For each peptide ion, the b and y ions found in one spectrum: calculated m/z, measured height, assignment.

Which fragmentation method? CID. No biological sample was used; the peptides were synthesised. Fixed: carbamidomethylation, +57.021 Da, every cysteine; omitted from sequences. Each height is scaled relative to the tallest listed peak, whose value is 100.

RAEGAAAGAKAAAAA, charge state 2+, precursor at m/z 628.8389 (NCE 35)
228.146	4	b2
342.675	24	b8²⁺
374.203	2	y5
378.193	1	b9²⁺
414.210	5	b4
442.241	8	b10²⁺
450.749	2	y12²⁺
477.759	55	b11²⁺
485.247	8	b5
502.298	9	y6
513.278	65	b12²⁺
548.797	48	b13²⁺
550.788	4	y14²⁺
556.284	35	b6
573.336	3	y7
584.315	65	b14²⁺
684.342	16	b8
701.394	5	y9
755.379	100	b9
772.431	43	y10
883.474	37	b10
954.512	10	b11
1025.549	5	b12
1029.532	4	y13

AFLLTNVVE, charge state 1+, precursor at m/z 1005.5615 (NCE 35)
332.197	2	b3
445.281	3	b4
460.240	2	y4
546.329	6	b5
561.288	1	y5
660.372	9	b6
674.372	6	y6
759.440	89	b7
787.456	10	y7
858.508	100	b8
934.524	10	y8

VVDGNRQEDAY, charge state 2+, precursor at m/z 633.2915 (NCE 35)
182.081	4	y1
199.144	7	b2
253.118	11	y2
314.171	6	b3
368.145	6	y3
371.193	1	b4
385.201	2	b7²⁺
449.723	2	b8²⁺
476.710	2	y8²⁺
485.235	7	b5
497.188	4	y4
507.236	22	b9²⁺
534.223	49	y9²⁺
542.755	100	b10²⁺
583.757	11	y10²⁺
625.246	26	y5
641.337	6	b6
769.395	12	b7
781.348	7	y6
895.390	3	y7
898.438	25	b8
952.412	13	y8
1013.465	24	b9
1067.439	55	y9
1084.502	21	b10
1166.507	1	y10

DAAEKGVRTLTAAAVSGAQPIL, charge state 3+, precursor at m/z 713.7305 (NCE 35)
342.239	11	y3
470.297	1	y4
572.267	1	b6
598.356	2	y6
607.330	1	b12²⁺
642.849	3	b13²⁺
678.367	3	b14²⁺
685.388	7	y7
727.902	6	b15²⁺
771.418	5	b16²⁺
784.456	1	y8
799.928	2	b17²⁺
835.447	8	b18²⁺
855.493	1	y9
899.476	100	b19²⁺
948.003	2	b20²⁺
1004.545	6	b21²⁺

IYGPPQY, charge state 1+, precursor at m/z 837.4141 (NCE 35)
407.193	23	y3
431.229	1	b4
504.245	79	y4
528.282	2	b5
561.267	100	y5
656.340	27	b6
724.330	8	y6

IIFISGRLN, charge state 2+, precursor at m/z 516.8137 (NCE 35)
227.175	28	b2
246.145	3	y2
374.244	22	b3
394.245	4	b7²⁺
402.246	5	y3
403.730	21	y7²⁺
450.787	8	b8²⁺
459.267	59	y4
460.272	16	y8²⁺
487.328	20	b4
546.299	50	y5
574.360	20	b5
631.381	2	b6
659.383	27	y6
787.482	7	b7
806.452	100	y7
900.567	20	b8
919.536	2	y8

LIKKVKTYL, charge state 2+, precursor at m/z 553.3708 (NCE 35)
227.175	8	b2
242.186	3	b4²⁺
295.165	11	y2
355.270	6	b3
355.768	6	b6²⁺
376.239	2	y6²⁺
396.213	4	y3
406.292	3	b7²⁺
440.287	100	y7²⁺
483.365	8	b4
487.823	64	b8²⁺
496.829	51	y8²⁺
524.308	17	y4
582.434	17	b5
623.376	24	y5
710.529	18	b6
751.471	57	y6
811.576	8	b7
879.566	63	y7
974.640	3	b8
992.650	3	y8

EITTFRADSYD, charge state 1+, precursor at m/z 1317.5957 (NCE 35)
726.305	2	y6
748.399	8	b6
819.436	5	b7
873.374	5	y7
934.463	100	b8
974.421	3	y8
1021.495	7	b9
1075.469	3	y9
1184.558	37	b10
1188.553	30	y10

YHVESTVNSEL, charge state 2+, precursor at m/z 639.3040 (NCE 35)
261.145	5	y2
301.130	4	b2
348.177	8	y3
400.198	6	b3
408.698	2	b7²⁺
462.219	21	y4
465.719	5	b8²⁺
509.235	11	b9²⁺
529.241	13	b4
561.288	7	y5
573.757	100	b10²⁺
616.273	11	b5
662.336	4	y6
717.320	8	b6
749.368	6	y7
816.389	39	b7
878.410	2	y8
930.432	26	b8
977.479	2	y9
1017.464	21	b9
1146.506	10	b10

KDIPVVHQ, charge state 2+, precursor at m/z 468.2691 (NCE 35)
147.076	11	y1
227.637	2	b4²⁺
244.129	11	b2
284.135	29	y2
290.166	1	y5²⁺
346.708	3	y6²⁺
357.213	48	b3
383.204	11	y3
395.235	23	b7²⁺
404.222	14	y7²⁺
454.266	3	b4
482.272	4	y4
553.334	6	b5
579.325	100	y5
652.403	29	b6
692.409	27	y6
789.462	39	b7
807.436	61	y7